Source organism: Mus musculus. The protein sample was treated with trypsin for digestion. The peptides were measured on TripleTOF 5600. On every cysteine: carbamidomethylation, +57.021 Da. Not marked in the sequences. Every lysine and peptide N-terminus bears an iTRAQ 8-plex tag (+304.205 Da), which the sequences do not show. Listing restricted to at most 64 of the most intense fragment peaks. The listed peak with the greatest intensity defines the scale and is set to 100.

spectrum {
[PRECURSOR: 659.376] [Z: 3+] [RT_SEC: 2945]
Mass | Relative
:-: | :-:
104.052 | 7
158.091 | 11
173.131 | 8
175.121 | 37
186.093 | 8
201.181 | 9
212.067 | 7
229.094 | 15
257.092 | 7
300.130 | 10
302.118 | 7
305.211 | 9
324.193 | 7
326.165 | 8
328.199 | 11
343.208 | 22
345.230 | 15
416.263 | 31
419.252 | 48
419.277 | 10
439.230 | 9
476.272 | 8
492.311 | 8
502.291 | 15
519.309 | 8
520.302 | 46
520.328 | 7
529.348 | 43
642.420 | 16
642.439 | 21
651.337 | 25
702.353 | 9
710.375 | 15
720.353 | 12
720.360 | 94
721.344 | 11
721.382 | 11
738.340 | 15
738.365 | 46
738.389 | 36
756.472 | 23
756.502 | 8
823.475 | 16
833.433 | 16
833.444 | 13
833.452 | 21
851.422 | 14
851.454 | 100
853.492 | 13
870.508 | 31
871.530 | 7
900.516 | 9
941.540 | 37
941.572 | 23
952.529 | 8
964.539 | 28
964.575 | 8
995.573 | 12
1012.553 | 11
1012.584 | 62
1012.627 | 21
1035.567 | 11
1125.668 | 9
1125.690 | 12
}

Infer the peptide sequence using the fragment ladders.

For the precursor at m/z 659.376 in charge state 3+, the neutral mass is 1975.106 Da.

Here is the y series, read from the C-terminus and starting from water plus a proton (19.018):
y1 175.121: +156.103 = R
y3 345.230: +170.109 = possibly A + V, or G + L/I (order not shown)
y4 416.263: +71.033 = A
y5 529.348: +113.085 = L/I
y6 642.439: +113.091 = L/I
y7 756.472: +114.033 = N
y8 870.508: +114.036 = N
y9 941.540: +71.032 = A
y10 1012.584: +71.044 = A
y11 1125.668: +113.084 = L/I
Going from the last y ion to the whole peptide (MH+): 850.45 = an unassigned stretch

b ladder from the N-terminus, baseline proton = 1.007:
b1 419.252: +418.245 = N with the terminal +304.21
b2 520.302: +101.050 = T
b3 651.337: +131.035 = M
b4 738.365: +87.028 = S
b5 851.454: +113.089 = L/I
b6 964.539: +113.085 = L/I
b7 1035.567: +71.028 = A

Sequence with mass gaps: NTMSLLAANNLLA[gap 170.109]R. Any L could be I.

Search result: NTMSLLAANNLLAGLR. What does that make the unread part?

- GL: calculated 170.106, observed 170.109
The peptide's calculated mass is 1975.119 Da.

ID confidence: almost certain
Matched peaks: y1 (175.121) | y3 (345.230) | y4 (416.263) | y5 (529.348) | y6 (642.439) | y7 (756.472) | y8 (870.508) | y9 (941.540) | y10 (1012.584) | y11 (1125.668) | b1 (419.252) | b2 (520.302) | b3 (651.337) | b4 (738.365) | b5 (851.454) | b6 (964.539) | b7 (1035.567) | y1-NH3 (158.091) | y3-NH3 (328.199) | y8-NH3 (853.492) | y10-NH3 (995.573) | b2-H2O (502.291) | b4-H2O (720.360) | b4-NH3 (721.344) | b5-H2O (833.452) | a2 (492.311) | a4 (710.375) | int. ANN (300.130) | M immonium (104.052) | whole tag (305.211)